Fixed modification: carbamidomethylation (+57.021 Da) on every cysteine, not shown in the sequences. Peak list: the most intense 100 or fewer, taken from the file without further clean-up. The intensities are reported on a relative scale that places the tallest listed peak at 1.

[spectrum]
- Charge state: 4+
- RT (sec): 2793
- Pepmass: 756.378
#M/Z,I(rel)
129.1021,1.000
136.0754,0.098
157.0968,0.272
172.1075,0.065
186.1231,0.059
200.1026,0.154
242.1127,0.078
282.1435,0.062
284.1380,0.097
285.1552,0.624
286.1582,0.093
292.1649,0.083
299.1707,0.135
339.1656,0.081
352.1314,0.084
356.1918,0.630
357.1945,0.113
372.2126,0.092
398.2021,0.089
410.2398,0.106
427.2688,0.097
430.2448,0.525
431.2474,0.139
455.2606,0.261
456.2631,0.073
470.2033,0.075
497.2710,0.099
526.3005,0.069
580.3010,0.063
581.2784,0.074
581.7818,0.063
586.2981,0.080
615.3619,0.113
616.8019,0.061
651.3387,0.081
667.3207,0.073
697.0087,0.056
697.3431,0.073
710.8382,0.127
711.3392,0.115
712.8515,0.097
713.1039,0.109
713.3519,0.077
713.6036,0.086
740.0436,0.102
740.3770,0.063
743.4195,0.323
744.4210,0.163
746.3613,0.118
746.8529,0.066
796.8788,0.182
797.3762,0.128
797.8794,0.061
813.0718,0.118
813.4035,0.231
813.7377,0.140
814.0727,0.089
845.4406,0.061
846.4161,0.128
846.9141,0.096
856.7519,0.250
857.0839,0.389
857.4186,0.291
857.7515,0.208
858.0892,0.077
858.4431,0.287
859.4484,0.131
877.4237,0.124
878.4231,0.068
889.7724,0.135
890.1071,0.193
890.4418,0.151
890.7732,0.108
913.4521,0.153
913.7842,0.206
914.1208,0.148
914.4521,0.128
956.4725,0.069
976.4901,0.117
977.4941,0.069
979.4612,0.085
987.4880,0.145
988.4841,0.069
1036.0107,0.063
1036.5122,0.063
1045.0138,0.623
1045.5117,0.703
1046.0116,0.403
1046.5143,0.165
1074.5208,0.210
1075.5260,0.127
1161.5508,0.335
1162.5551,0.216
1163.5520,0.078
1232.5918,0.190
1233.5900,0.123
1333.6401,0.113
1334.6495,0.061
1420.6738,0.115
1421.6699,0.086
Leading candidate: GVQAVMGYKPGSGVVTASTASSEN(+0.98)GAGKPWK - 99%
Theoretical neutral mass: 3021.4866 Da | Bond coverage: 19 of 30 | From protein: Large subunit GTPase 1 homolog (LSG1, Q9H089) | Protein's organism: Homo sapiens | Neutral mass: 3021.483 Da
Peak annotations: 129.1021 -> a2, 1045.5117 -> y22^2+i, 356.1918 -> b4, 285.1552 -> b3, 1045.0138 -> y22^2, 430.2448 -> y3, 1046.0116 -> y22^2+2i, 857.0839 -> y26^3+i, 1161.5508 -> y11, 743.4195 -> y7, 857.4186 -> y26^3+2i, 858.4431 -> y8, 157.0968 -> b2, 455.2606 -> b5, 856.7519 -> y26^3, 813.4035 -> y25^3+i, 1162.5551 -> y11+i, 1074.5208 -> y10, 857.7515 -> y26^3+3i, 913.7842 -> y28^3+i, 890.1071 -> y27^3+i, 796.8788 -> y16^2, 1046.5143 -> y22^2+3i, 744.4210 -> y7+i, 200.1026 -> internal QA, 913.4521 -> y28^3, 890.4418 -> y27^3+2i, 914.1208 -> y28^3+2i, 987.4880 -> y9, 813.7377 -> y25^3+2i, 431.2474 -> y3+i, 889.7724 -> y27^3, 299.1707 -> internal VQA, 859.4484 -> y8+i, 914.4521 -> y28^3+3i, 846.4161 -> y17^2, 797.3762 -> y16^2+i, 710.8382 -> y14^2, 1075.5260 -> y10+i, 746.3613 -> y15^2, 813.0718 -> y25^3, 1420.6738 -> y14, 711.3392 -> y14^2+i, 357.1945 -> b4+i, 615.3619 -> y5, 1333.6401 -> y13, 890.7732 -> y27^3+3i, 497.2710 -> internal PGSGVV, 136.0754 -> immonium Y, 284.1380 -> internal PW, 427.2688 -> a5, 846.9141 -> y17^2+i, 286.1582 -> b3+i, 372.2126 -> y7^2, 398.2021 -> internal PGSGV, 814.0727 -> y25^3+3i, 1421.6699 -> y14+i, 352.1314 -> internal MGY, 292.1649 -> internal YK, 339.1656 -> b4-NH3, 586.2981 -> b6, 242.1127 -> internal PGS, 1163.5520 -> y11+2i, 581.2784 -> y11^2, 456.2631 -> b5+i, 697.3431 -> y22^3+i, 667.3207 -> y13^2, 988.4841 -> y9+i, 172.1075 -> internal QA-CO, 1036.0107 -> y22-H2O^2, 581.7818 -> y11^2+i, 1036.5122 -> y22-H2O^2+i, 845.4406 -> b18^2, 1334.6495 -> y13+i, 616.8019 -> b13^2, 797.8794 -> y16^2+2i, 186.1231 -> internal GK, 697.0087 -> y22^3

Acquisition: The origin of the sample is Homo sapiens. The proteins underwent trypsin digestion. Fragmentation = HCD.